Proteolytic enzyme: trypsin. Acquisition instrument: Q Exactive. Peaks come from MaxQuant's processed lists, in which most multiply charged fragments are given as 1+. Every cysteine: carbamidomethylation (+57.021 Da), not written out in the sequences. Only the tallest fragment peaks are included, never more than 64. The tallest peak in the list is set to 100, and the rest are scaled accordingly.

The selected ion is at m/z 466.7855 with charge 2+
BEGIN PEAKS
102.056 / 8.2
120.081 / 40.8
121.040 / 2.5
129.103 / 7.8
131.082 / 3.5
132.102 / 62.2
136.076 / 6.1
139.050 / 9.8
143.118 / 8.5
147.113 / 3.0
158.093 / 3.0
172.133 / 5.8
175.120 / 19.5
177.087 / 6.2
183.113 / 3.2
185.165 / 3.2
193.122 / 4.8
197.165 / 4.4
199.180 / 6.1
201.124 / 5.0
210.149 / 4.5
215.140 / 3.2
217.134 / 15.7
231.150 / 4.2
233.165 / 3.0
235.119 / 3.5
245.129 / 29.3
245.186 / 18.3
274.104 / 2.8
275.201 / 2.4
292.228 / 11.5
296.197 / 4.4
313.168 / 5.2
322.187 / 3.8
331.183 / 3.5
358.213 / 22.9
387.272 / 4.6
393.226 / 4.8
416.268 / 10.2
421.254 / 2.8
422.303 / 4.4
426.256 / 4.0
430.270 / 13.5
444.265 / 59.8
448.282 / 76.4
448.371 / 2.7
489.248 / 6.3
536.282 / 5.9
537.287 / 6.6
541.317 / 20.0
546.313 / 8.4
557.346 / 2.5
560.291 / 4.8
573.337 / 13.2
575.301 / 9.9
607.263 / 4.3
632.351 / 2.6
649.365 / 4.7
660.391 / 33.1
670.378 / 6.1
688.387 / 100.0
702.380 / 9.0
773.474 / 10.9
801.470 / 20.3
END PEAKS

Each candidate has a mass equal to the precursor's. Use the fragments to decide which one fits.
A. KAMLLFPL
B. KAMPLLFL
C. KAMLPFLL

C
Per candidate, the matched b and y ions number 5 for A, 4 for B and 7 for C.

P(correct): 0.99
Annotation: {"F immonium": 120.081, "y1": 132.102, "b2-NH3": 183.113, "PF-CO internal": 217.134, "PF internal": 245.129, "y2": 245.186, "b3-H2O": 313.168, "b3": 331.183, "LPF internal": 358.213, "a4": 416.268, "b4-H2O": 426.256, "b4": 444.265, "b5": 541.317, "a6": 660.391, "b6-H2O": 670.378, "b6": 688.387, "a7": 773.474, "b7": 801.470}